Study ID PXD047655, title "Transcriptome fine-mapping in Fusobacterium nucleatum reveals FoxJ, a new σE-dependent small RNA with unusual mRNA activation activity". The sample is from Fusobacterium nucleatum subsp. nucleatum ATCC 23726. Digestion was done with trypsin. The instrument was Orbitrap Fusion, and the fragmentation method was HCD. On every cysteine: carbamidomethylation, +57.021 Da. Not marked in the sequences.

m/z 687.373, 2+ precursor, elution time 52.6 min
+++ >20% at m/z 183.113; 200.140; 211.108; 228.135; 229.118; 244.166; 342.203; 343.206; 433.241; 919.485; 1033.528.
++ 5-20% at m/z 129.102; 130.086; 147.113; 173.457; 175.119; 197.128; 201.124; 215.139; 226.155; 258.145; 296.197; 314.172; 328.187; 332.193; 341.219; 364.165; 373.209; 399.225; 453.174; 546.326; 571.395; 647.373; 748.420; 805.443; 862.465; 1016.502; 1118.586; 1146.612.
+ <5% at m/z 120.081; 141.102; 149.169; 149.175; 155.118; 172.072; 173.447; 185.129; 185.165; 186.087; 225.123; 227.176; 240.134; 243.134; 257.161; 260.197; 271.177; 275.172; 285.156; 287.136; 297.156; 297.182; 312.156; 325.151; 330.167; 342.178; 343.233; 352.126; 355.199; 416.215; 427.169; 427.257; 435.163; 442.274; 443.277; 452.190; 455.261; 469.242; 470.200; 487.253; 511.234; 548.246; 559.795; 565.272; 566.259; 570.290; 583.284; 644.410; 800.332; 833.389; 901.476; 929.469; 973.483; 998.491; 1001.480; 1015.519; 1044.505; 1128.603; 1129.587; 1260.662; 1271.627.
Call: ININGGGTTITGQK 99%
Mods: none
Elemental formula: C57H100N18O21
Calculated mass: 1372.7310 Da
Share of listed intensity explained: 54%
Backbone bonds with an ion: 13 of 13
Taxon: Fusobacterium nucleatum
Precursor neutral mass: 1372.731 Da
Residues the ladder does not order: none
Annotated peaks: 147.113 -> y1, 275.172 -> y2, 332.193 -> y3, 433.241 -> y4, 546.326 -> y5, 647.373 -> y6, 748.420 -> y7, 805.443 -> y8, 862.465 -> y9, 919.485 -> y10, 1033.528 -> y11, 1146.612 -> y12, 1260.662 -> y13, 228.135 -> b2, 341.219 -> b3, 455.261 -> b4, 129.102 -> y1-H2O, 130.086 -> y1-NH3, 257.161 -> y2-H2O, 258.145 -> y2-NH3, 416.215 -> y4-NH3, 901.476 -> y10-H2O, 1015.519 -> y11-H2O, 1016.502 -> y11-NH3, 1128.603 -> y12-H2O, 1129.587 -> y12-NH3, 211.108 -> b2-NH3, 200.140 -> a2, 172.072 -> internal-NG, 186.087 -> internal-GQ, 197.128 -> internal-TI-H2O, 215.139 -> internal-TI, 285.156 -> internal-ING, 287.136 -> internal-TGQ, 342.178 -> internal-NIN, 373.209 -> internal-GTTI